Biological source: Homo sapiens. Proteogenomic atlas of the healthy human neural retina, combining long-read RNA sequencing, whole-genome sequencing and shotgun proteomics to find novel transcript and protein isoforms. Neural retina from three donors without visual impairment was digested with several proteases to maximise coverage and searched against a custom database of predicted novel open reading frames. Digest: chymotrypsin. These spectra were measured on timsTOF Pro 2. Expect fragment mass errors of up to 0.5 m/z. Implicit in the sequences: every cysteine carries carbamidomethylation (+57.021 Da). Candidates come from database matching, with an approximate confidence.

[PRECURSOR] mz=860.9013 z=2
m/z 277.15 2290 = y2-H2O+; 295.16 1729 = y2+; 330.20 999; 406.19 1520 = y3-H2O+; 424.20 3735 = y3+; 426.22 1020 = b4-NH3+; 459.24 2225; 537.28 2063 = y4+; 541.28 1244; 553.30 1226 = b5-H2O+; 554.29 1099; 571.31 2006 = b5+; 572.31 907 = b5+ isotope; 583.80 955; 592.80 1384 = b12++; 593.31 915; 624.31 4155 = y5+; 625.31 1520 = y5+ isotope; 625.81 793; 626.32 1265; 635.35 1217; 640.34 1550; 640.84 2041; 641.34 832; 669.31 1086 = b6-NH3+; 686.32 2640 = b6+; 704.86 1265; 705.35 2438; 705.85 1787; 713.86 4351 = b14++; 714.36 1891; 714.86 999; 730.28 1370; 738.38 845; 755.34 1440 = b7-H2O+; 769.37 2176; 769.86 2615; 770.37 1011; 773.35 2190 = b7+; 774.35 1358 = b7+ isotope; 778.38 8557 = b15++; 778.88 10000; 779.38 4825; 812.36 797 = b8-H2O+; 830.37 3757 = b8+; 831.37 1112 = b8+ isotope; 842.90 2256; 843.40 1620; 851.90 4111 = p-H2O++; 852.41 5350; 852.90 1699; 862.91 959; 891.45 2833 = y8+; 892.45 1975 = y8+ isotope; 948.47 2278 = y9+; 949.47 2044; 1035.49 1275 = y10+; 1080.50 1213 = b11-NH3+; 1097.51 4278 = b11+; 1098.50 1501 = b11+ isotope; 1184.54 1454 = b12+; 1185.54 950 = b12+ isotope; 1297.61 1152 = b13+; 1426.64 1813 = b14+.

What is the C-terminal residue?
The residue is phenylalanine (F).

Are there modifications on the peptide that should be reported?
No modification to report.

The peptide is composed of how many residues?
Residue count: 16.

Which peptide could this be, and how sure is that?
1. EKANQDSGPGLSLEEF (near certain, 99%)

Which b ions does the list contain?
b5, b6, b7, b8, b11, b12, b13, b14 and b15.

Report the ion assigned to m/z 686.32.
m/z 686.32 = b6+; the first 6 residues (EKANQD), charge 1+.

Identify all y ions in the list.
y2, y3, y4, y5, y8, y9 and y10.

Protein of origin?
Reticulocalbin-2 (RCN2, Q14257), residues 159 to 174.